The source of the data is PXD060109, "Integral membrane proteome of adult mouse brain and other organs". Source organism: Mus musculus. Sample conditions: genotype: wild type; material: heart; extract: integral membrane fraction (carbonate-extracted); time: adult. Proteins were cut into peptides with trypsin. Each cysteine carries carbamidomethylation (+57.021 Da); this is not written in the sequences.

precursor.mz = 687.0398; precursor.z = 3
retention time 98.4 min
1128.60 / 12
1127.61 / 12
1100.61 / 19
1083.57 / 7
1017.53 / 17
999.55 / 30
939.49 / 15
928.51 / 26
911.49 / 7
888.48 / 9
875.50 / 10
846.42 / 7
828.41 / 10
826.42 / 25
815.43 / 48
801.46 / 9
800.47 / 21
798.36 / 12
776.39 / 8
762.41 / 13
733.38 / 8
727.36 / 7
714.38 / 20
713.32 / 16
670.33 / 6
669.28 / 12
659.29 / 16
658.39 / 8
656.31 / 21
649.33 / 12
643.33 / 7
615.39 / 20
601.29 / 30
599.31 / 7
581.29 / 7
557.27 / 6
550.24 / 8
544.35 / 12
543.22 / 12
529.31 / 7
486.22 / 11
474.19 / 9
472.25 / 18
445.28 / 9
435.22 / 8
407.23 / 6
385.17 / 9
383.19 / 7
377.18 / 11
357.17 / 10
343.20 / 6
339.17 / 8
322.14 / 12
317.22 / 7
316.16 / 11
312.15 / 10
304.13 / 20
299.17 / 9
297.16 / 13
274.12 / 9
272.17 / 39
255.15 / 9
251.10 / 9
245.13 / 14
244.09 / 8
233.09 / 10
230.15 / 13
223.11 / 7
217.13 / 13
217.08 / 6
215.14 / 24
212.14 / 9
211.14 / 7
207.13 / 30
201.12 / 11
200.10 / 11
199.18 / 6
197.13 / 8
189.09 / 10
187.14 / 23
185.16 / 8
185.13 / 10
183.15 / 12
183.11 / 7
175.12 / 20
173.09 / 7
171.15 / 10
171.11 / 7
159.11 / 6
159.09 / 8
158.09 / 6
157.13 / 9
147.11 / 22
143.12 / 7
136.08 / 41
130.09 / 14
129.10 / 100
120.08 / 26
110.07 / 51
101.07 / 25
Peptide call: TS[Formyl]SVTLQTITAQNAAVQAVK
Confidence: 25%
Close rivals: TSS[Formyl]VTLQTITAQNAAVQAVK (20%); [Formyl]-TSSVTLQTITAQNAAVQAVK (15%); T[Formyl]SSVTLQTITAQNAAVQAVK (15%)
The site of the modification is ambiguous.
Measured neutral mass: 2058.098 Da
Ions assigned (top candidate):
m/z 147.11: y1 +K
m/z 317.22: y3 +AV
m/z 159.11: y3^2
m/z 445.28: y4 +Q
m/z 544.35: y5 +V
m/z 615.39: y6 +A
m/z 800.47: y8 +NA
m/z 928.51: y9 +Q
m/z 999.55: y10 +A
m/z 1100.61: y11 +T
m/z 217.08: b2 +TS[Formyl]
m/z 846.42: b8
m/z 129.10: y1-H2O
m/z 130.09: y1-NH3
m/z 911.49: y9-NH3
m/z 1083.57: y11-NH3
m/z 385.17: b4-H2O
m/z 486.22: b5-H2O
m/z 599.31: b6-H2O
m/z 727.36: b7-H2O
m/z 828.41: b8-H2O
m/z 189.09: a2
m/z 101.07: immonium Q